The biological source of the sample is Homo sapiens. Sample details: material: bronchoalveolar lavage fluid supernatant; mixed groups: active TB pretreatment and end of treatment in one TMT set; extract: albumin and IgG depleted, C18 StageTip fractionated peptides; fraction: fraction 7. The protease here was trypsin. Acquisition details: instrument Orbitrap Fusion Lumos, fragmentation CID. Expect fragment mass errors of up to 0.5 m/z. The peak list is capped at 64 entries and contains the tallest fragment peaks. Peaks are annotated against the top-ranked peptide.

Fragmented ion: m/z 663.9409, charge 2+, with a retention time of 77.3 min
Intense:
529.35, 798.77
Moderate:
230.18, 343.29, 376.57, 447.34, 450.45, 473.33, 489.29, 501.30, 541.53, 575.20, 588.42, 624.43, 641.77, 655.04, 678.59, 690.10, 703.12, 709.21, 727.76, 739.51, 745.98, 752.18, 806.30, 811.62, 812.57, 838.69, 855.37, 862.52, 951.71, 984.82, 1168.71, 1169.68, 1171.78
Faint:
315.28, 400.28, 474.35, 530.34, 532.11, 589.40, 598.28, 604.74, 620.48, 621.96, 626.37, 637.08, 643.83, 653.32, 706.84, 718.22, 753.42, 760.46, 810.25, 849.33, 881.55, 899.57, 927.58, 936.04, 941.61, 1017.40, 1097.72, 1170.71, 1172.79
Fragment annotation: 798.77 -> y5, 529.35 -> b3, 984.82 -> y7, 376.57 -> y1, 655.04 -> precursor-H2O^2+, 489.29 -> y2, 838.69 -> b6, 343.29 -> b1, 501.30 -> a3, 951.71 -> b7, 739.51 -> b5, 588.42 -> y3, 315.28 -> a1, 400.28 -> b2, 589.40 -> y3 M+1, 530.34 -> b3 M+1, 626.37 -> b4, 927.58 -> y6
Peptide: [TMT6plex]-IGEPLVLK[TMT6plex]
Match probability: 0.99
Formula: C57[13C]8H113N11[15N]2O15 | Calculated mass: 1325.8688 Da | Bond coverage: 7 of 7 | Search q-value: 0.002 | Taxon: Homo sapiens | Observed mass: 1325.867 Da | Order taken from the database: none